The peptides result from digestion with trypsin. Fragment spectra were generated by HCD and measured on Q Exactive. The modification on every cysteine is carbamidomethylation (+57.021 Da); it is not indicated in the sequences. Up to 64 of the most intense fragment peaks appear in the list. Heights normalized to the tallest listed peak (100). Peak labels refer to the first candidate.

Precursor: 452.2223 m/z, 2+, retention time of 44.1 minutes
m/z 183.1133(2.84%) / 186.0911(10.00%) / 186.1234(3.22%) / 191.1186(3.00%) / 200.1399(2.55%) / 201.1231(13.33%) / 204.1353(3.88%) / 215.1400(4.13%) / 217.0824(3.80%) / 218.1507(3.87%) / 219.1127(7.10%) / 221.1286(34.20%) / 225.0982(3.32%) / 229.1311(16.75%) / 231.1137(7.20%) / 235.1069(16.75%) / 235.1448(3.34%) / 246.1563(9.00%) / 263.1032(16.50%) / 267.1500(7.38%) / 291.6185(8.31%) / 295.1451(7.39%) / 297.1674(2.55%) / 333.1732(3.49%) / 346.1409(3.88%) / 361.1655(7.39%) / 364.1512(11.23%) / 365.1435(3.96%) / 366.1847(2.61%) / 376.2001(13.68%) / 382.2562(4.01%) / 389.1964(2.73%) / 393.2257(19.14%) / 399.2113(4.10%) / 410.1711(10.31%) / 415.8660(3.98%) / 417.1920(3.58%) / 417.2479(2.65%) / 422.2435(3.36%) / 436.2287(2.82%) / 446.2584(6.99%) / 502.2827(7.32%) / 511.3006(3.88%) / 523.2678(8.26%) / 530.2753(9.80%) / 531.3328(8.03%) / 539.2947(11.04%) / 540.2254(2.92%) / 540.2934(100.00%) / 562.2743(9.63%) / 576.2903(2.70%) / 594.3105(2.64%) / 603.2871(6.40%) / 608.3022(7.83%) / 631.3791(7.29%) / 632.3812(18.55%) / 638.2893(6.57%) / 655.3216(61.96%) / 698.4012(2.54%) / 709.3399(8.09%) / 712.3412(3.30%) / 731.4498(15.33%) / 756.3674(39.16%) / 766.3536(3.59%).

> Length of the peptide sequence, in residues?
The peptide has 7 residues.

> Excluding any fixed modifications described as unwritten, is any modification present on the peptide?
No, none to report.

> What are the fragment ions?
y2 = 246.1563, y3 = 393.2257, y4 = 540.2934, y5 = 655.3216, y6 = 756.3674, b3 = 364.1512, y2-NH3 = 229.1311, y3-NH3 = 376.2001, y4-NH3 = 523.2678, y5-NH3 = 638.2893, b2-H2O = 231.1137, b3-H2O = 346.1409, a2 = 221.1286, FA-CO internal = 191.1186, TD internal = 217.0824, FA internal = 219.1127, DF-CO internal = 235.1069, DF internal = 263.1032, FF-CO internal = 267.1500, FF internal = 295.1451, FFA internal = 366.1847, DFF internal = 410.1711

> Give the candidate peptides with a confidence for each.
FTDFFAR
Chance of being right: 99%

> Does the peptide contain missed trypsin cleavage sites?
None present.

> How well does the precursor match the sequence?
Theoretical m/z = 452.2216, thus error = +1.5 ppm.

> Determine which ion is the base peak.
That's y4 at m/z 540.2934, in other words the last 4 residues (FFAR), charge 1+.

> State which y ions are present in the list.
y2, y3, y4, y5 and y6.